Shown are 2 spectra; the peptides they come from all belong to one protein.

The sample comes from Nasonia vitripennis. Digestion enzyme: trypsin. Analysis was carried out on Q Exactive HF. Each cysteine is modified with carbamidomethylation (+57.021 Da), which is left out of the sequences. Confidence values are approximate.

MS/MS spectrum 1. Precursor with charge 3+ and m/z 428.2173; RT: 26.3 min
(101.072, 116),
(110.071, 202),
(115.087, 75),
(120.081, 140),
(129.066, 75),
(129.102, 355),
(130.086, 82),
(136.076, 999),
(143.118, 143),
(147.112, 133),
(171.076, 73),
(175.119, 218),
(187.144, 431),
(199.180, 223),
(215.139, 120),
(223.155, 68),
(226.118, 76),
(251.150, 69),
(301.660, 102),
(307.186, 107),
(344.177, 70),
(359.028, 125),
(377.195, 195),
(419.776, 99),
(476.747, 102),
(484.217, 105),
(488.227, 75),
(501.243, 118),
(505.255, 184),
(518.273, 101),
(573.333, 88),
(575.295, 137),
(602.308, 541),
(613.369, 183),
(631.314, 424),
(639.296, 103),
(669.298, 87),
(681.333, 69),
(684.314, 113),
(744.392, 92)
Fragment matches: {"175.12": "y1 +R", "377.20": "y3 +AM", "505.26": "y4 +Q", "602.31": "y5 +P", "301.66": "y5^2+", "518.27": "b4", "681.33": "b5 +Y", "488.23": "y4-NH3", "501.24": "b4-NH3", "226.12": "PQ internal", "101.07": "imm. Q", "120.08": "imm. F", "136.08": "imm. Y"}
Top candidate: KFNQYPQAMR, 0.99

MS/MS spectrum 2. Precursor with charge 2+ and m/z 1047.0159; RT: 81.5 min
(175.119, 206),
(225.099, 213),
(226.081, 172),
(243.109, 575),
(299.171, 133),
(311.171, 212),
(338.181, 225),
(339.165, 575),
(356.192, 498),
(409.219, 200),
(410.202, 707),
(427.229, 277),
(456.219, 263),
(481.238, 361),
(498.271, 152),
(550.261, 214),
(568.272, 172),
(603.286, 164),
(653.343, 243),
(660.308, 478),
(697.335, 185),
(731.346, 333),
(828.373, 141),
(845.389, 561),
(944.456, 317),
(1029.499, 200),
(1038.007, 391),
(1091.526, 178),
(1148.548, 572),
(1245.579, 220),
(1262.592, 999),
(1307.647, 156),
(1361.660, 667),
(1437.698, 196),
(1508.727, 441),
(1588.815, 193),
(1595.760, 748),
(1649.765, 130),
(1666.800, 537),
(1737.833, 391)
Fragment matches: {"456.22": "y4", "603.29": "y5 +F", "660.31": "y6 +G", "731.35": "y7 +A", "845.39": "y8 +N", "944.46": "y9 +V", "1091.53": "y10 +F", "1148.55": "y11 +G", "1262.59": "y12 +N", "1361.66": "y13 +V", "1508.73": "y14 +F", "1595.76": "y15 +S", "1666.80": "y16 +A", "1737.83": "y17 +A", "243.11": "b2 +QN", "356.19": "b3 +L", "427.23": "b4 +A", "498.27": "b5 +A", "1649.77": "y16-NH3", "225.10": "b2-H2O", "226.08": "b2-NH3", "338.18": "b3-H2O", "339.17": "b3-NH3", "409.22": "b4-H2O", "410.20": "b4-NH3", "481.24": "b5-NH3", "568.27": "b6-NH3", "1038.01": "precursor-H2O^2+", "299.17": "NLA internal"}
Top candidate: QNLAASFVNGFVNAGFGHDK, 0.99

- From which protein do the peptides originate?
  26S proteasome non-ATPase regulatory subunit 2 (100121377, A0A7M7GEY0).

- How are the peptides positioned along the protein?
  KFNQYPQAMR (241-250), QNLAASFVNGFVNAGFGHDK (353-372).

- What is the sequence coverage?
  30 of 893 residues (3%).